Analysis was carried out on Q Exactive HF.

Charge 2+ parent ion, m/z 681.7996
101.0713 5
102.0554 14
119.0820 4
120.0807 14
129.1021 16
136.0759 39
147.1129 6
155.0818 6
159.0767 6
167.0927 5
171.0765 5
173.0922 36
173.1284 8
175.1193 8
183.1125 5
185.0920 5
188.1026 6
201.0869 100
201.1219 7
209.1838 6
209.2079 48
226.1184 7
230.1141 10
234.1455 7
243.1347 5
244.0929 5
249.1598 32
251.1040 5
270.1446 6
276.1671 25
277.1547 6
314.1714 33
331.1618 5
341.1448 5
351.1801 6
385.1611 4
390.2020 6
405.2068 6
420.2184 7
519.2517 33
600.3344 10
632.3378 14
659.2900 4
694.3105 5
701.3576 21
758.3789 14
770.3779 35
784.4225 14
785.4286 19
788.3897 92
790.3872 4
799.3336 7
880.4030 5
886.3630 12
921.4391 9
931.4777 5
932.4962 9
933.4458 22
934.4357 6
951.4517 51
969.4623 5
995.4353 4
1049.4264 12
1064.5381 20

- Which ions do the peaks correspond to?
  175.1193 y1 +R
276.1671 y2 +T
405.2068 y3 +E
519.2517 y4 +N
632.3378 y5 +I
799.3336 y6 +S[+79.9663]
886.3630 y7 +S
1049.4264 y8 +Y
201.0869 b2 +AE
314.1714 b3 +L
701.3576 y6-H3PO4
351.1801 y6-H3PO4++
788.3897 y7-H3PO4
951.4517 y8-H3PO4
1064.5381 y9-H3PO4
173.0922 a2
243.1347 internal EL
244.0929 internal NE
249.1598 internal LY-CO
251.1040 internal YS
277.1547 internal LY
102.0554 imm(E)
136.0759 imm(Y)

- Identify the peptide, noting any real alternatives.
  {"AELYSS[+79.9663]INETR": 0.99}

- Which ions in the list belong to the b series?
  b2 and b3.

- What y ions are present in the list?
  y1, y2, y3, y4, y5, y6, y7 and y8.

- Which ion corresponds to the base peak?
  The ion b2 gives the peak at m/z 201.0869; it corresponds to the first 2 residues (AE), charge 1+.

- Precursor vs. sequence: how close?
  Calculated m/z 681.8005 implies an error of -1.3 ppm.